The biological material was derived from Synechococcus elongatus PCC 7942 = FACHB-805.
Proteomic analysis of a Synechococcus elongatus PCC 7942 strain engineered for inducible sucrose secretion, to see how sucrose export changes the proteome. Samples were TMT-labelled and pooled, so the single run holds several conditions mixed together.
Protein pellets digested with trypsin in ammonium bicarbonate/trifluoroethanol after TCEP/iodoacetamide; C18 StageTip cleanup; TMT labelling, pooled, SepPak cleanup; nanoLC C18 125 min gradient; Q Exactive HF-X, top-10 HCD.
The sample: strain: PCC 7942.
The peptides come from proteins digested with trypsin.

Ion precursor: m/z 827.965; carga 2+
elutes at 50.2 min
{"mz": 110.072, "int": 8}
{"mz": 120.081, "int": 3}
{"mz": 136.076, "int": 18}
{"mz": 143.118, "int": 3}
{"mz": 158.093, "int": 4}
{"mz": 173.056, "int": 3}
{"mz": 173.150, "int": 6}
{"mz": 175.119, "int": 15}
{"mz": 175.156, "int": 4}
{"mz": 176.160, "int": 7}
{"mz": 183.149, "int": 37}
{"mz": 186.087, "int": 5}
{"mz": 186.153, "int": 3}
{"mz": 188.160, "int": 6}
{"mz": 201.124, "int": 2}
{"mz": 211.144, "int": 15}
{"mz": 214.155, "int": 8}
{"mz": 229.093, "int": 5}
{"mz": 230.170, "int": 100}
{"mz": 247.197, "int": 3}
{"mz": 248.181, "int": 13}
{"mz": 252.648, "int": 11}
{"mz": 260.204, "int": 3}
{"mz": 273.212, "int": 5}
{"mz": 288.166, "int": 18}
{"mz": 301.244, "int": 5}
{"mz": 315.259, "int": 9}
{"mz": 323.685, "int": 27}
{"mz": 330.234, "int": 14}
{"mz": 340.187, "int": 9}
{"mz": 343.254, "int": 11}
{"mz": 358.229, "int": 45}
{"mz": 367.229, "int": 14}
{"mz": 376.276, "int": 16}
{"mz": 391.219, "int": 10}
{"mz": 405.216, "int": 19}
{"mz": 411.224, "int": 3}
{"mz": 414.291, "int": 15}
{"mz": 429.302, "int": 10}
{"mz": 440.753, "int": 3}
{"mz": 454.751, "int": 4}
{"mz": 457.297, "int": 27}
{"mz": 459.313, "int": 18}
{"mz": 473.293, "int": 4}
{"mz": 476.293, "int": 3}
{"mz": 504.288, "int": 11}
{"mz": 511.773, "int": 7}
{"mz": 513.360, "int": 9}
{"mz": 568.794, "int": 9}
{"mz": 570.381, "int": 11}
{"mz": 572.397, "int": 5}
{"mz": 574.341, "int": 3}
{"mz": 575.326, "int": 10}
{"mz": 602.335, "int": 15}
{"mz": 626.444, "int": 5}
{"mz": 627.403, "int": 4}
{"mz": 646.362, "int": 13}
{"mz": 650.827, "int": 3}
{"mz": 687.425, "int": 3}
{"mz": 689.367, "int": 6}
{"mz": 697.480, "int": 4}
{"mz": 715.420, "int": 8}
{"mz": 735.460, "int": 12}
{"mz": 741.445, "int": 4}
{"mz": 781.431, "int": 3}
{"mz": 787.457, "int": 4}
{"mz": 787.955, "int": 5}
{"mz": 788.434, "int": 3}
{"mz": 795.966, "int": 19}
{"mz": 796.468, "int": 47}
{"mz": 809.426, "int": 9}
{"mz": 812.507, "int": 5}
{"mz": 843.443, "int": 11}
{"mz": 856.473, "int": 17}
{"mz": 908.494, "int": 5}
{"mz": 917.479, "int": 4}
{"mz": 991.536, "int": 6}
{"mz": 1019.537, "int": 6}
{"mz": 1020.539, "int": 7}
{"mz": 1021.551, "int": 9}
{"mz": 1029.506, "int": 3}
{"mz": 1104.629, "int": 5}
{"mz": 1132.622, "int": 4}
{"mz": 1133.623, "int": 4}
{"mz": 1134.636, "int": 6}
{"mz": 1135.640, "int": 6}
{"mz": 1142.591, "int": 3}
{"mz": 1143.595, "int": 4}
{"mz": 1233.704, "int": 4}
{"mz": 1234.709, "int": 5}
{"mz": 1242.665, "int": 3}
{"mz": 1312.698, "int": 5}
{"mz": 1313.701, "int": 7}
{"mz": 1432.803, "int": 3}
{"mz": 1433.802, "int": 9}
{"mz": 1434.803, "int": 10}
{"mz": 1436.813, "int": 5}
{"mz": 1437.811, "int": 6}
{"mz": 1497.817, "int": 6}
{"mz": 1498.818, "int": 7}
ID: (+229.16)-QVLGNDYIM(+15.99)K(+229.16)
How sure: 99%
Runners-up: -
Intensity explained: 39%
Bonds covered: 9 of 9
Ion assignments: 376.276 y1+, 358.229 b1+, 457.297 b2+, 570.381 b3+, 627.403 b4+, 741.445 b5+, 856.473 b6+, 1019.537 b7+, 1132.622 b8+, 459.313 y2-CH4SO+, 572.397 y3-CH4SO+, 735.460 y4-CH4SO+, 1021.551 y7-CH4SO+, 1134.636 y8-CH4SO+, 1233.704 y9-CH4SO+, 330.234 a1+, 429.302 a2+, 991.536 a7+, 1104.629 a8+, 795.966 p-CH4SO++, 136.076 Y immonium, 230.170 whole tag, 1020.539 b7+ M+1, 1133.623 b8+ M+1, 1135.640 y8-CH4SO+ M+1, 1234.709 y9-CH4SO+ M+1